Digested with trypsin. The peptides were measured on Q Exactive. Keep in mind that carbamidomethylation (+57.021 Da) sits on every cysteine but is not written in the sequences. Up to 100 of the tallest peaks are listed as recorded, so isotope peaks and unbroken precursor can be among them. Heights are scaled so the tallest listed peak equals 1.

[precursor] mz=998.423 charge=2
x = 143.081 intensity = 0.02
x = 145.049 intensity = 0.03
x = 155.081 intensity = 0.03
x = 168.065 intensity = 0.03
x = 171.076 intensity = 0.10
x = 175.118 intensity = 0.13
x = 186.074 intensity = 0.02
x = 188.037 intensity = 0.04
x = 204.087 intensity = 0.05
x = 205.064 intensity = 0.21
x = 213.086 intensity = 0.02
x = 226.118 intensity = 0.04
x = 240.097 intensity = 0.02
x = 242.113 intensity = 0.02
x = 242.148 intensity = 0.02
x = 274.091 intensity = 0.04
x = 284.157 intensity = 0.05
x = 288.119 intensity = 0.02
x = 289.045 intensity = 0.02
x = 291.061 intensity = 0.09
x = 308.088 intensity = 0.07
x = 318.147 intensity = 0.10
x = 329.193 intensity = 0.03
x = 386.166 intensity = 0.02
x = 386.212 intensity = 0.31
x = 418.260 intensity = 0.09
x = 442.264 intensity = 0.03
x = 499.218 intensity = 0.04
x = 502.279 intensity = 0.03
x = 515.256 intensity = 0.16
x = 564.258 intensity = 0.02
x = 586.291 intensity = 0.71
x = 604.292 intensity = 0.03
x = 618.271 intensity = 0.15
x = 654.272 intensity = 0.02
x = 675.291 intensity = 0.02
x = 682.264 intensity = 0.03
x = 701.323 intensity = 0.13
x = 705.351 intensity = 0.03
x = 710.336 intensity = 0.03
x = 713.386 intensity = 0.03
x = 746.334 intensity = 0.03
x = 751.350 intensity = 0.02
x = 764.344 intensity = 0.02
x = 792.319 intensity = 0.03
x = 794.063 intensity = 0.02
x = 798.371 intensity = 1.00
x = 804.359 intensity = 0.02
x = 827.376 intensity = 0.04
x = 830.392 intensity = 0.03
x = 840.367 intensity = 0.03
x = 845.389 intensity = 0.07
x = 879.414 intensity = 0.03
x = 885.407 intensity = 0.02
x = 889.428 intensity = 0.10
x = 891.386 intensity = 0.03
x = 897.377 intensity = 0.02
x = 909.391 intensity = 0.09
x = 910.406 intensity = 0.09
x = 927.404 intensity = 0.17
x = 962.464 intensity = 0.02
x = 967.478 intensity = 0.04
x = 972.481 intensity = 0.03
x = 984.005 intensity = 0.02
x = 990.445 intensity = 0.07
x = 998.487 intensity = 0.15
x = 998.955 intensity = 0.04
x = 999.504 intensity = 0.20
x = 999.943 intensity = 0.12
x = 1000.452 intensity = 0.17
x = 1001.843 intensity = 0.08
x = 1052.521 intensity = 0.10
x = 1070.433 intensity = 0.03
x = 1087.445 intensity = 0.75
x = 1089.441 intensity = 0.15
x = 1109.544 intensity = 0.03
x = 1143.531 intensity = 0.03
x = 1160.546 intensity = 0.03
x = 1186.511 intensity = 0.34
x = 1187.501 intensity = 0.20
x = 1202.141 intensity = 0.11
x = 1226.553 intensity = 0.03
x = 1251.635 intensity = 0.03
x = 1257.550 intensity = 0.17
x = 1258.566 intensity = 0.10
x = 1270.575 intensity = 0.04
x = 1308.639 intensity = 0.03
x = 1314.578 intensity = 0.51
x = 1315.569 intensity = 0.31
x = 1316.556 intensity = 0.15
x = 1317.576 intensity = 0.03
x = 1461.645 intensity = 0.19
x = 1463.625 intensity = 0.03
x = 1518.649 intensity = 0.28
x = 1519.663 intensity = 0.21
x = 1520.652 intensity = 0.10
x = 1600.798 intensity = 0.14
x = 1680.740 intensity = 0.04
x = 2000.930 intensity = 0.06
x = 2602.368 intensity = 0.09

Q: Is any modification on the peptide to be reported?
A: Yes - oxidation on M2 and deamidation on N13.

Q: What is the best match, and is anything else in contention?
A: GM(ox)LCGFGAVCEPN(deam)AEGPGR
ID confidence: very strong
Close rivals: -

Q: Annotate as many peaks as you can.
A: int(GP) at 155.081; y1 at 175.118; b2 at 205.064; int(PN(deam)) at 213.086; b3 at 318.147; y3 at 329.193; y4 at 386.212; y5 at 515.256; y6 at 586.291; b6-CH4SO at 618.271; a6 at 654.272; b7-CH4SO at 675.291; b6 at 682.264; y7 at 701.323; b8-H2O at 792.319; y8 at 798.371; b9-CH4SO at 845.389; b9-H2O at 891.386; b9 at 909.391; y9 at 927.404; y10-NH3 at 1070.433; y10 at 1087.445; y11 at 1186.511; y12 at 1257.550; y13 at 1314.578; y14 at 1461.645; y15 at 1518.649; y15 13C at 1519.663